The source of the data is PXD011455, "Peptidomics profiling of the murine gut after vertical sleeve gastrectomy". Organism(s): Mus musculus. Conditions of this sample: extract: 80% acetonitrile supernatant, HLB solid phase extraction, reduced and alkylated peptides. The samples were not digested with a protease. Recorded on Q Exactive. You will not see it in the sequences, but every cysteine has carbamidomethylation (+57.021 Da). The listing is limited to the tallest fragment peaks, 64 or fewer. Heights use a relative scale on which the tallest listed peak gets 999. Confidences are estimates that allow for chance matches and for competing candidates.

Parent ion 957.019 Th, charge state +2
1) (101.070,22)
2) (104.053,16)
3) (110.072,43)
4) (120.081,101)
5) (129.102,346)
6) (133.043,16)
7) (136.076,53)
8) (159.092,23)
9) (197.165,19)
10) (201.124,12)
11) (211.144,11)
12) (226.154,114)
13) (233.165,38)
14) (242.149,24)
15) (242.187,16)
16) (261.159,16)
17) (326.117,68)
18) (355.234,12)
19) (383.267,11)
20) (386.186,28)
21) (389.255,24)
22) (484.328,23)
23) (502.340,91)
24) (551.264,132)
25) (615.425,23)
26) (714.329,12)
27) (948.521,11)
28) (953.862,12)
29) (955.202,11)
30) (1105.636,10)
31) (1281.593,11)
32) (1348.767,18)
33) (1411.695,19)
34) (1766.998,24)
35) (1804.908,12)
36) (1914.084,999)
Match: FLKIIQLLDDYPKCF, probability 99%
Mods: only the fixed ones
Calculated mass: 1912.0168 Da
Backbone bonds with an ion: 7 of 14
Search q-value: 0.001
Protein match: Large ribosomal subunit protein uL10 (Rplp0, P14869)
Position in protein: 14-28
Peak annotations:
551.264,y_4
120.081,imm. F
502.340,b_4
326.117,y_2
136.076,imm. Y
233.165,a_2
386.186,int(PKC)
389.255,b_3
615.425,b_5
484.328,b_4-H2O
101.070,imm. Q
1411.695,y_11
133.043,imm. C(cam)
261.159,b_2
714.329,y_5
355.234,int(IIQ)
1281.593,y_10-NH3